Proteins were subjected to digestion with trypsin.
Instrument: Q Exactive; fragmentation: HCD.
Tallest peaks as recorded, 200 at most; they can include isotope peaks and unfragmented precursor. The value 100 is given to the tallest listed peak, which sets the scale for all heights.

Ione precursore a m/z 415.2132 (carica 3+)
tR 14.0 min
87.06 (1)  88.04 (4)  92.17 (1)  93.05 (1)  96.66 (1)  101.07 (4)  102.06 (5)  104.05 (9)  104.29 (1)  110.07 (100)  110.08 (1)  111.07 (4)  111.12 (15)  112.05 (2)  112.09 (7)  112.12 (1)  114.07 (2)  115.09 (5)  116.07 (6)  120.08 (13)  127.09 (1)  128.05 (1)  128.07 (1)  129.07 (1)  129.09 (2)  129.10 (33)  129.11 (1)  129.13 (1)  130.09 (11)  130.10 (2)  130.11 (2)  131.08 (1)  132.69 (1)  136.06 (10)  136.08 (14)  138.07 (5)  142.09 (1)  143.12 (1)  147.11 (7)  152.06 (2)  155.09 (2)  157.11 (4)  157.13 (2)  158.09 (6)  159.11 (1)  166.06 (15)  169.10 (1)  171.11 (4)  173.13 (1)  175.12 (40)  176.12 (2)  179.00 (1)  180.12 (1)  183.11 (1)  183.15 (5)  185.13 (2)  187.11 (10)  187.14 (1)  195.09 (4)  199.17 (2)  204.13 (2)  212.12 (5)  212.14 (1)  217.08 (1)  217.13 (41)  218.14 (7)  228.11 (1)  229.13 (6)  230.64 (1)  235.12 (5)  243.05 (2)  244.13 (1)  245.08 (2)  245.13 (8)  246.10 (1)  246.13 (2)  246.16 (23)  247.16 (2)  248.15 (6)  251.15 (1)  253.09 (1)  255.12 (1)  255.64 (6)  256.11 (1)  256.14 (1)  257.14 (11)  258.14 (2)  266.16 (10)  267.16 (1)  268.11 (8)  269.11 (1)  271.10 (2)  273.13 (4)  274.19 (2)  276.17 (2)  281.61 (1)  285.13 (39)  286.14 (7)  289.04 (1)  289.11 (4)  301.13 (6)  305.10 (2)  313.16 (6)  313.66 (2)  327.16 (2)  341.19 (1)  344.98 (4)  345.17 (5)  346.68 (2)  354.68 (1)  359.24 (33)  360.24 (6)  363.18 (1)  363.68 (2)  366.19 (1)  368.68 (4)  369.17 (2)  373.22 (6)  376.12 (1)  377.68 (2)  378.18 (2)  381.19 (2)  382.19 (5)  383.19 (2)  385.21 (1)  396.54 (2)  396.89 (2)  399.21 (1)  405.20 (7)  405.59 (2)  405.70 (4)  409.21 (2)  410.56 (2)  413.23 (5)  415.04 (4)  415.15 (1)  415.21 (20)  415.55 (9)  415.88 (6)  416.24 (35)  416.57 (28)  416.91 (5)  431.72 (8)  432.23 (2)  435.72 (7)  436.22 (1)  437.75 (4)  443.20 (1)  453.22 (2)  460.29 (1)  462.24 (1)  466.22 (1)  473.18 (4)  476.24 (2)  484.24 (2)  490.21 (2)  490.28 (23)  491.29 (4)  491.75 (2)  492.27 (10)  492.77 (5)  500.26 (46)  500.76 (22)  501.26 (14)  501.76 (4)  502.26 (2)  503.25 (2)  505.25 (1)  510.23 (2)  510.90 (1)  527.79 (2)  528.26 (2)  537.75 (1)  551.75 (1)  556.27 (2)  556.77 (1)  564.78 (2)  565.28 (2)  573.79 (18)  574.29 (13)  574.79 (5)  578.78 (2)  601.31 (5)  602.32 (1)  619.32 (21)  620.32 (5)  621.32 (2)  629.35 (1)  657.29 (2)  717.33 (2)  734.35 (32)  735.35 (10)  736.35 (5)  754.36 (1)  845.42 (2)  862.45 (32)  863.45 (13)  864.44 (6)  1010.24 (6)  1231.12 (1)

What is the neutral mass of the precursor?
Taking the proton mass 1.00728 off the m/z and then multiplying by 3 gives 1242.618 Da.

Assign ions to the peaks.
imm. H 110.07, y8^2 500.26, a2 217.13, y1 175.12, internal FH 285.13, y3 359.24, y7 862.45, y6 734.35, y2 246.16, y4 490.28, y8^2 iso1 500.76, y5 619.32, prec^3 415.21, y9^2 573.79, y8^2 iso2 501.26, y9^2 iso1 574.29, y7 iso1 863.45, imm. F 120.08, internal FH-28 257.14, y6 iso1 735.35, internal HK 266.16, b4-18 492.27, prec^3 iso1 415.55, imm. M 104.05, y7^2 431.72, b2 245.13, imm. R-17 112.09, internal FH iso1 286.14, a2 iso1 218.14, b5^2 313.16, prec^3 iso2 415.88, y1-17 158.09, b4^2 255.64, y2-17 229.13, y3 iso1 360.24, y5 iso1 620.32, internal FHK 413.23, y9^2 iso2 574.79, y5-18 601.31, b3 382.19, y6 iso2 736.35, imm. E 102.06, b6-18^2 368.68, imm. H iso1 111.07, imm. D 88.04, y8^2 iso3 501.76, y4 iso1 491.29, y1-18 157.11, internal HKD 381.19, internal FHKD 528.26, y2 iso1 247.16, b3 iso1 383.19, y5 iso2 621.32, b6-18^2 iso1 369.17, internal HKDE 510.23, y7^2 iso1 432.23, y9-18^2 564.78, internal DE 245.08, b5^2 iso1 313.66, b2 iso1 246.13, internal IA-28 157.13, y8-17^2 491.75, y1 iso1 176.12, internal IA 185.13, y9-18^2 iso1 565.28, y7-17 845.42, b6^2 377.68, prec-18^3 409.21, internal FH-28 iso1 258.14, y5-18 iso1 602.32, imm. R 129.11, b7^2 443.20, internal DEM 376.12, y3^2 180.12, b4^2 iso1 256.14, internal KD 244.13, internal HK iso1 267.16, internal DE-28 217.08

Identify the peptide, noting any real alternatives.
PFHKDEMIAR - very strong, 99%

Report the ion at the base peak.
Assignment for m/z 110.07: imm. H, i.e. the immonium ion of histidine.

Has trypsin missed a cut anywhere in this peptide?
The missed-cleavage count is 1, with no cut after K4.

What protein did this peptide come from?
Cell cycle transcriptional regulator CtrA (ctrA, B8H358), residues 102 to 111.

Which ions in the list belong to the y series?
y1, y2, y3, y4, y5, y6, y7, y8 and y9.